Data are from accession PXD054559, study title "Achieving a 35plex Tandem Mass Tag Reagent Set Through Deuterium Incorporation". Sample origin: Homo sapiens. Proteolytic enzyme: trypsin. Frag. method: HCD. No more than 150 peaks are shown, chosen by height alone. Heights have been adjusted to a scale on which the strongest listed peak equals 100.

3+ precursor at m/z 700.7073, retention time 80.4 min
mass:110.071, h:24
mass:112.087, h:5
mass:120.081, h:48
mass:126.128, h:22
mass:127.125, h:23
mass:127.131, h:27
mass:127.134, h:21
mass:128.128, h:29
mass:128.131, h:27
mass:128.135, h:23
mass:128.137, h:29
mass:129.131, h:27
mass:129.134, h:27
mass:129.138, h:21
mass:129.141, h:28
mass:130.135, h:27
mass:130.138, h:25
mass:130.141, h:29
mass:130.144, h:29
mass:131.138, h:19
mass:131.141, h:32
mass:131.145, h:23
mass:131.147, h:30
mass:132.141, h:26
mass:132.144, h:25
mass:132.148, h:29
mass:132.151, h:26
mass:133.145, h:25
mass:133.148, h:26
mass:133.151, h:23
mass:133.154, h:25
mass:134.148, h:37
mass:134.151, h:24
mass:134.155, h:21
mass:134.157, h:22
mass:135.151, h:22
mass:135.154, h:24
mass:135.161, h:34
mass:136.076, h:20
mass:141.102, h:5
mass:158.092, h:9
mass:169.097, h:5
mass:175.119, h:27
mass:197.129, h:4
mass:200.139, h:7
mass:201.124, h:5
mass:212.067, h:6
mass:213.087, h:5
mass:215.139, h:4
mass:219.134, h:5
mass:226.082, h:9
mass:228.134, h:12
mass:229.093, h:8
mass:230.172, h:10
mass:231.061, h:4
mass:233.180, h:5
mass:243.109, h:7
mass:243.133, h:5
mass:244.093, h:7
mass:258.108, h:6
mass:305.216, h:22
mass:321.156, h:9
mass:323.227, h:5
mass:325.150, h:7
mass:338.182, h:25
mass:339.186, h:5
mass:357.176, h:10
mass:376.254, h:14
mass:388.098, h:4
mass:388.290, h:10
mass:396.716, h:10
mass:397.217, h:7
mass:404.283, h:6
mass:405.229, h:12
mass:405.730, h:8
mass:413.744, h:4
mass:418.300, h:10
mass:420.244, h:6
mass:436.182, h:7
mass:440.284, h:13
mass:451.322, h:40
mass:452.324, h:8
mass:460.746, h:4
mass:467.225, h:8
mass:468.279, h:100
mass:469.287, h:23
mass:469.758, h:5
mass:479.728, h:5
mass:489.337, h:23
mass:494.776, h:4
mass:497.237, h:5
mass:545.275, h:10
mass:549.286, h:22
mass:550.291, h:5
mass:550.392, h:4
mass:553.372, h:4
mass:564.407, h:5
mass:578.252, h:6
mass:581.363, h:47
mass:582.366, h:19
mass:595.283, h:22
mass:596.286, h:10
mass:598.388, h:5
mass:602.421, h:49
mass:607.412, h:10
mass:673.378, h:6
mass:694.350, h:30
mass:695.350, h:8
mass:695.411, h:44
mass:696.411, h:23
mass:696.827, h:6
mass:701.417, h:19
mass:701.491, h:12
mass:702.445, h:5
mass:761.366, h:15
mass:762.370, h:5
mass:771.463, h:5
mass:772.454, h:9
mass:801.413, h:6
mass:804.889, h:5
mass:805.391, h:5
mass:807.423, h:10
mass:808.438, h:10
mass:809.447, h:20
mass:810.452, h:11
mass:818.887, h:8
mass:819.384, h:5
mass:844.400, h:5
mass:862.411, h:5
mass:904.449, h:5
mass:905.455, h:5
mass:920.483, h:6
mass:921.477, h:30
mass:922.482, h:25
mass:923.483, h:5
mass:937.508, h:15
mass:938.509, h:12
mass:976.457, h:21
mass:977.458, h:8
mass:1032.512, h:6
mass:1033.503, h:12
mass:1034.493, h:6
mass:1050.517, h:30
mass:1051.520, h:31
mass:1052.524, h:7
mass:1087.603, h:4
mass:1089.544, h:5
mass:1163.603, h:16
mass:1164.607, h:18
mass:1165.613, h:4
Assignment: (+304.21)-YINNQLENLVQEYR, probability 0.99
Modifications: a TMTpro tag on the N-terminus
Elemental formula: C87[13C]7H147N23[15N]2O29
Precursor mass error: +1.4 ppm
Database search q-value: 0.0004
Neutral mass: 2099.100 Da
Residues the ladder does not order: N8-L9
What each peak is:
112.087  imm(R-NH3)
126.128  reporter
127.125  reporter
127.131  reporter
127.134  reporter
128.128  reporter
128.131  reporter
128.135  reporter
128.137  reporter
129.131  reporter
129.134  reporter
129.138  reporter
129.141  reporter
130.135  reporter
130.138  reporter
130.141  reporter
130.144  reporter
131.138  reporter
131.141  reporter
131.145  reporter
131.147  reporter
132.141  reporter
132.144  reporter
132.148  reporter
132.151  reporter
133.145  reporter
133.148  reporter
133.151  reporter
133.154  reporter
134.148  reporter
134.151  reporter
134.155  reporter
134.157  reporter
135.151  reporter
135.154  reporter
135.161  reporter
136.076  imm(Y)
158.092  y1-NH3
175.119  y1
200.139  IN-CO internal
215.139  LE-CO internal
226.082  EN-H2O internal
228.134  IN internal
229.093  NN internal
243.109  NQ internal
243.133  LE internal
244.093  EN internal
258.108  QE internal
305.216  tag ion
321.156  y2-NH3
338.182  y2
339.186  y2 isotope
357.176  LEN internal
440.284  a1
467.225  y3
468.279  b1
469.287  b1 isotope
553.372  a2
578.252  y4-NH3
581.363  b2
582.366  b2 isotope
595.283  y4
596.286  y4 isotope
694.350  y5
695.350  y5 isotope
695.411  b3
696.411  b3 isotope
809.447  b4
810.452  b4 isotope
904.449  y7-NH3
905.455  y7-NH3 isotope
920.483  b5-NH3
921.477  y7
922.482  y7 isotope
923.483  y7 2nd isotope
937.508  b5
938.509  b5 isotope
1032.512  y8-H2O
1033.503  y8-NH3
1050.517  y8
1051.520  y8 isotope
1052.524  y8 2nd isotope
1163.603  y9
1164.607  y9 isotope
1165.613  y9 2nd isotope